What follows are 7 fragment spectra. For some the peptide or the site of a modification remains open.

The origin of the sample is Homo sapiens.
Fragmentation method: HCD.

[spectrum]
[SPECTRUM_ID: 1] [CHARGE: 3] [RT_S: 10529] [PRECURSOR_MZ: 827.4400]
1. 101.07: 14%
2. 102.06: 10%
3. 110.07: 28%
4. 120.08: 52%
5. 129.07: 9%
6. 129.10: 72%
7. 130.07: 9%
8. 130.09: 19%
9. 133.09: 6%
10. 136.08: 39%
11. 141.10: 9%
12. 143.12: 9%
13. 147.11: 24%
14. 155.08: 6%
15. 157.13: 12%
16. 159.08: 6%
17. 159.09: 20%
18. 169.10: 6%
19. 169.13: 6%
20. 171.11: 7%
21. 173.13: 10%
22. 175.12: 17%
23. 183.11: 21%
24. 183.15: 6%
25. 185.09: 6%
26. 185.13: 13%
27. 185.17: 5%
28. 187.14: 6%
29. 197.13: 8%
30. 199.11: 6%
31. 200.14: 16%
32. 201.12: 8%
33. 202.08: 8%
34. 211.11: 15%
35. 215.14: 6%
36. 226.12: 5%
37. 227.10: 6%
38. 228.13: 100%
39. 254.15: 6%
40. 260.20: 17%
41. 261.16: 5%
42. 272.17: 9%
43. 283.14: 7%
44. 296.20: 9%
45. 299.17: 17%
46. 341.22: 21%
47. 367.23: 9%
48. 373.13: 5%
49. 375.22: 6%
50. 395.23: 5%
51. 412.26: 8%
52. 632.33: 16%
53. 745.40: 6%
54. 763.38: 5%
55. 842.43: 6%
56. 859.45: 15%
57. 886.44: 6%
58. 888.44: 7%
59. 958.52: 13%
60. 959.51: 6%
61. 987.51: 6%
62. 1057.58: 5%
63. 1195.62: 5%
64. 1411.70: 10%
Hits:
* LNLALNSASAIGC[Carbamidomethyl]HVVNIGAEDLK isolated at M+1, probability 0.90
Calculated monoisotopic mass: 2478.2901 Da; Matched intensity: 51%
Identified fragments:
b2	228.13
y1-H2O	129.10
imm. H	110.07
y1	147.11
b3	341.22
y1-NH3	130.09
y2	260.20
internal-NLA	299.17
a2	200.14
y6	632.33
b2-NH3	211.11
y8	859.45
y9	958.52
imm. E	102.06
y13	1411.70
b4	412.26
y8-NH3	842.43
y3	375.22
y7	745.40
y10	1057.58
b4-NH3	395.23
internal-GAED	373.13

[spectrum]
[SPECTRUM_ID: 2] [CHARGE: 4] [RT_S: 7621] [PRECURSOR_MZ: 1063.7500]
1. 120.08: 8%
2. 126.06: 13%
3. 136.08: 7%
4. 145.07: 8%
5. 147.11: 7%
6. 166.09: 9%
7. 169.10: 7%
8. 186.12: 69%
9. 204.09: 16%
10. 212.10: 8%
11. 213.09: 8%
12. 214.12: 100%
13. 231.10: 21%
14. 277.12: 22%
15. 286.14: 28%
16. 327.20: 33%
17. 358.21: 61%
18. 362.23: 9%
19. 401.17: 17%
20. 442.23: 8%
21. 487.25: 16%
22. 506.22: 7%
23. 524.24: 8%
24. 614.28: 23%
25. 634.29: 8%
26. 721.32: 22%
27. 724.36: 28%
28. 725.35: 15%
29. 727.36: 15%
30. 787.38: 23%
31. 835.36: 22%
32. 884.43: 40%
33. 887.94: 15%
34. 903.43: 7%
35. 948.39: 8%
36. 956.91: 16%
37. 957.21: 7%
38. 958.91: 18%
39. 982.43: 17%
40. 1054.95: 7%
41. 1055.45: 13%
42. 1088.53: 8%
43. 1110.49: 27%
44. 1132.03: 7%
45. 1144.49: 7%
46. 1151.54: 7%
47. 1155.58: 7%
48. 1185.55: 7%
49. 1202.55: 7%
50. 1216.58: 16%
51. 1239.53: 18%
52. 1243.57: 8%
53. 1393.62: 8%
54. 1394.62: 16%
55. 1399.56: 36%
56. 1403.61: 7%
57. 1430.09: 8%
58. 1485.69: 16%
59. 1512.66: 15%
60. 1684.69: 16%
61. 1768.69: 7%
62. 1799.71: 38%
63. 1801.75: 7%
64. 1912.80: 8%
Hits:
* LC[Carbamidomethyl]GRDHLSFRSYYFPVKNVIDGDLC[Carbamidomethyl]EQFNSM[Oxidation]EPNK, probability 0.90
Calculated monoisotopic mass: 4250.9612 Da; Matched intensity: 40%
Identified fragments:
y3	358.21
y15	1799.71
y11	1399.56
internal-NVI	327.20
internal-IDG	286.14
y9	1110.49
y6	721.32
y7	835.36
y10	1239.53
internal-IDGD	401.17
y8	982.43
y14	1684.69
y16^2+	956.91
y12	1512.66
y18-NH3^2+ isotope	1055.45
imm. F	120.08
y16	1912.80
y5	634.29
internal-NVID	442.23
y16-NH3^2+	948.39
imm. Y	136.08
y18-NH3^2+	1054.95
y1	147.11

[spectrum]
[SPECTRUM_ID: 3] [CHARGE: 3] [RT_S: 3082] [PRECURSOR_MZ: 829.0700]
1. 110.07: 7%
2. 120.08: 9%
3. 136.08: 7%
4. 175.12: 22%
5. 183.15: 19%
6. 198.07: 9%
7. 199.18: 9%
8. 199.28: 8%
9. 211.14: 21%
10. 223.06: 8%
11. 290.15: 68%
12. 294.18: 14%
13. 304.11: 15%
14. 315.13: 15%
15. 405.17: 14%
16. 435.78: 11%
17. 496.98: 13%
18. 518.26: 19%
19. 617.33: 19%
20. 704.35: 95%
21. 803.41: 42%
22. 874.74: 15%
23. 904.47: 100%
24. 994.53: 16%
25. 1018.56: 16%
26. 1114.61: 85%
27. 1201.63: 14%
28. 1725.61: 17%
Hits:
* STDYGNFLANEASPLTVSVIDDR isolated at M+1, probability 0.90
Calculated monoisotopic mass: 2483.1816 Da; Matched intensity: 80%
Identified fragments:
y8	904.47
y6	704.35
y10	1114.61
y2	290.15
y7	803.41
y1	175.12
internal-PL	211.14
internal-PL-CO	183.15
y4	518.26
y5	617.33
b3	304.11
internal-ANE	315.13
y11	1201.63
y3	405.17
imm. F	120.08
imm. Y	136.08

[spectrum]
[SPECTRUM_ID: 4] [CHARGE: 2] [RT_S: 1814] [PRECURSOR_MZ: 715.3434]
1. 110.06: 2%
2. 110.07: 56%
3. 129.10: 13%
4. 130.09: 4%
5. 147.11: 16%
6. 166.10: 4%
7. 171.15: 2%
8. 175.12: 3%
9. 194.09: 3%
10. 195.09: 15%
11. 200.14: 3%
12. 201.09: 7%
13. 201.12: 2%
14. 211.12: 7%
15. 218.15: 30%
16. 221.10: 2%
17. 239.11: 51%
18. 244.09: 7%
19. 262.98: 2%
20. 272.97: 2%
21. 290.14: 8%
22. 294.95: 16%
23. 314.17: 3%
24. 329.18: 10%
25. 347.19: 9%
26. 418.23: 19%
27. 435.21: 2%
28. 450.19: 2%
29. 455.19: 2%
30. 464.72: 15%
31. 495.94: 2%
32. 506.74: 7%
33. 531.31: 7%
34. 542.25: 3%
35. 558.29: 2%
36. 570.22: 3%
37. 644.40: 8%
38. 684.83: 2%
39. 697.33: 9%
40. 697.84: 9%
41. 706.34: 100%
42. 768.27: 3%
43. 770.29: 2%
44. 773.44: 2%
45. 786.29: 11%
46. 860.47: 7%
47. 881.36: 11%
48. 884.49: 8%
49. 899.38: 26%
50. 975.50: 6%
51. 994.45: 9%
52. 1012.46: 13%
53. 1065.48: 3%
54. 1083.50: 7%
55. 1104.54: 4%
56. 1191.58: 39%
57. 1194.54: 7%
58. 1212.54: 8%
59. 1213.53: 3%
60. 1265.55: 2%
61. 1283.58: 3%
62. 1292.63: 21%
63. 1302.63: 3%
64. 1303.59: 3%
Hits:
* HTSEDSELIAEAK, probability 0.99
Calculated monoisotopic mass: 1428.6733 Da; Matched intensity: 81%
Identified fragments:
prec-H2O^2+	706.34
imm. H	110.07
b2	239.11
y11	1191.58
y2	218.15
b8	899.38
y12	1292.63
y4	418.23
y1	147.11
y1-H2O	129.10
b9	1012.46
b8-H2O	881.36
b7	786.29
y3-H2O	329.18
y3	347.19
b9-H2O	994.45
b11	1212.54
y6	644.40
b11-H2O	1194.54
y5	531.31
b10	1083.50
internal-AE	201.09
a2	211.12
y8	860.47
b9^2+	506.74
y9	975.50
y1-NH3	130.09
y10	1104.54
b10^2+	542.25
y2-H2O	200.14
b5	570.22
b7-H2O	768.27
internal-IAE	314.17
b10-H2O	1065.48
b12	1283.58
y7	773.44
b12-H2O	1265.55
y2-NH3	201.12
b4	455.19
b8^2+	450.19
b2-H2O	221.10

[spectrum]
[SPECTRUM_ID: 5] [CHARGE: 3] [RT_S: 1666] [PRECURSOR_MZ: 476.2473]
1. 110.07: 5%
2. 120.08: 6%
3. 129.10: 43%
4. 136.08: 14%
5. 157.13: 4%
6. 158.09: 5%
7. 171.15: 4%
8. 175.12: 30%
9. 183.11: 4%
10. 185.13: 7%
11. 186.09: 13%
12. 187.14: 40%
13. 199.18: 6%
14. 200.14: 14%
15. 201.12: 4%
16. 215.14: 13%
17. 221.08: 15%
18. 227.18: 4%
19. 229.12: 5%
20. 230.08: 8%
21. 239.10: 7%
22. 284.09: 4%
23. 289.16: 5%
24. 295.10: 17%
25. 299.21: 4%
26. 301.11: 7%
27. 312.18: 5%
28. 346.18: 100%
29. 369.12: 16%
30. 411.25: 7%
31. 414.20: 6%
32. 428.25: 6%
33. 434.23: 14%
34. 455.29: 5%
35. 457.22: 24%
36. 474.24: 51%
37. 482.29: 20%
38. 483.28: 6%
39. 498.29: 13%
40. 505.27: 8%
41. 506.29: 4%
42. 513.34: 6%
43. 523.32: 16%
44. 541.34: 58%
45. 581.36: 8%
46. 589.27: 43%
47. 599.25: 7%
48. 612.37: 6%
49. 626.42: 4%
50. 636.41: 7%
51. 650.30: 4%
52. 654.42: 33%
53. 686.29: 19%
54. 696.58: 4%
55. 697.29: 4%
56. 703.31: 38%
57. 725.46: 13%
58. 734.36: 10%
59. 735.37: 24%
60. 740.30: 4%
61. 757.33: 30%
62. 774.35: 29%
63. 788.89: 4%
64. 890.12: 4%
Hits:
* [Acetyl]-RVEIIANDQGNR, probability 0.45
* [Acetyl]-RVEILANDQGNR, probability 0.45
Identified fragments (top candidate):
y3	346.18
y4	474.24
y5	589.27
y6	703.31
y7-NH3	757.33
y1	175.12
y7	774.35
y4-NH3	457.22
y6-NH3	686.29
internal-AND	301.11
internal-IAND	414.20
internal-VEII	455.29
y1-NH3	158.09
y2	289.16

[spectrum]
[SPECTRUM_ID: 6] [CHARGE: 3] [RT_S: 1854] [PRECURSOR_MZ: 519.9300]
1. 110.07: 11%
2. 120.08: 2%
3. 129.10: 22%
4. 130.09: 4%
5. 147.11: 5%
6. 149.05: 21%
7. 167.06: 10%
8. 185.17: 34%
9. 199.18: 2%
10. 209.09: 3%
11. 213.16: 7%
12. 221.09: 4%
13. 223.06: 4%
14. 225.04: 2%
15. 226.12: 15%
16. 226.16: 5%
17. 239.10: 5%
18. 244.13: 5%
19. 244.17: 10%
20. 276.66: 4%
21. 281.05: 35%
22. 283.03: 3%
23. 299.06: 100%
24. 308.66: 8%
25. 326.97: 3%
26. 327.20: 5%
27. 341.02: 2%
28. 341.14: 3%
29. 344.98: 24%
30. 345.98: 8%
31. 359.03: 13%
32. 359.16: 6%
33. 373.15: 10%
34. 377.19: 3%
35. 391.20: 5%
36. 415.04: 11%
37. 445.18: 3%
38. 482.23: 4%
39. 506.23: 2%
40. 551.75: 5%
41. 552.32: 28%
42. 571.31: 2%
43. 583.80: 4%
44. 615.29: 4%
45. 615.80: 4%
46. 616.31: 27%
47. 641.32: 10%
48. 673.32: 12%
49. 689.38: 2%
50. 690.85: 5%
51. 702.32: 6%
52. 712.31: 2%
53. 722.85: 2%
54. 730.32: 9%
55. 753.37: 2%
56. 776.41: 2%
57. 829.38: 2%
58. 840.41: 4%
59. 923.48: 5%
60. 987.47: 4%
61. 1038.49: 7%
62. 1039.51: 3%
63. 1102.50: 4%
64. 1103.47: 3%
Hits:
* IVDKDFSHPQM[Oxidation]PK, probability 0.99
Calculated monoisotopic mass: 1556.7657 Da; Matched intensity: 46%
Identified fragments:
a2	185.17
y5-CH4SO	552.32
y5	616.31
y1-H2O	129.10
y11^2+	673.32
imm. H	110.07
y2	244.17
y11-CH4SO^2+	641.32
internal-PQM[Oxidation]	373.15
y5^2+	308.66
b2	213.16
internal-DKD	359.16
y2-H2O	226.16
y3	391.20
y1	147.11
y3-CH4SO	327.20
y12-CH4SO^2+	690.85
y8-CH4SO	923.48
y9^2+	551.75
y10^2+	615.80
y5-CH4SO^2+	276.66
y10-CH4SO^2+	583.80
y12^3+	482.23
y8	987.47
y9	1102.50
y7	840.41
y1-NH3	130.09
b9	1039.51
y6^2+	377.19
b5	571.31
y6	753.37
y6-CH4SO	689.38
y12^2+	722.85
imm. F	120.08

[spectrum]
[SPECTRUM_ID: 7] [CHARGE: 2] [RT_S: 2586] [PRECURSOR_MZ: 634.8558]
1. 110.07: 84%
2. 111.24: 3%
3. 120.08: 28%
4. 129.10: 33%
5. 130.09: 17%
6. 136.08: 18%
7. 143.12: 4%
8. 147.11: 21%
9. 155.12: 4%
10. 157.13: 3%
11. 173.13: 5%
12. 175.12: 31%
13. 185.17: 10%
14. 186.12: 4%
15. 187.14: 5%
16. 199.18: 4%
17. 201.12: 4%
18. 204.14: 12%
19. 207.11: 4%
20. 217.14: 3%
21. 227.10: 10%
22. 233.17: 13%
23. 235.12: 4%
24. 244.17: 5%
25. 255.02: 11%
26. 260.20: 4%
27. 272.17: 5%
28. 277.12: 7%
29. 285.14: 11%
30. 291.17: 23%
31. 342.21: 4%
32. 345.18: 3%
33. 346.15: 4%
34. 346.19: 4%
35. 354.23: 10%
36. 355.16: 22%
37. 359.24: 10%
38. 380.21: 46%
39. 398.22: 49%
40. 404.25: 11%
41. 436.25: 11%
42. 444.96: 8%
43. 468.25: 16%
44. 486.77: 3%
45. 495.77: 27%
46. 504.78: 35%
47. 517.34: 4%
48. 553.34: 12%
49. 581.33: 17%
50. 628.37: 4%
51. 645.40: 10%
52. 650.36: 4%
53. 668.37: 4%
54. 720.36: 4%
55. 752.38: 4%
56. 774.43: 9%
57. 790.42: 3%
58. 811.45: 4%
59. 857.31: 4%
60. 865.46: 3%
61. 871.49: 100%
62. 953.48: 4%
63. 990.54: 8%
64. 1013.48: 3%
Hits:
* LFHPEQLLSGK, probability 0.99
Calculated monoisotopic mass: 1267.6925 Da; Matched intensity: 75%
Identified fragments:
y8	871.49
imm. H	110.07
b3	398.22
b3-H2O	380.21
y9^2+	504.78
y1-H2O	129.10
imm. F	120.08
y9-H2O^2+	495.77
y3	291.17
internal-PEQ	355.16
y1	147.11
y1-NH3	130.09
internal-PEQLL	581.33
internal-PEQL	468.25
a2	233.17
y2	204.14
y8^2+	436.25
internal-FH	285.14
y4	404.25
y6	645.40
internal-PE	227.10
y9-H2O	990.54
internal-LS-CO	173.13
y5	517.34
internal-HP	235.12
internal-LS	201.12
y6-NH3	628.37
y2-H2O	186.12
internal-PEQLLS	668.37
b6	752.38
b7	865.46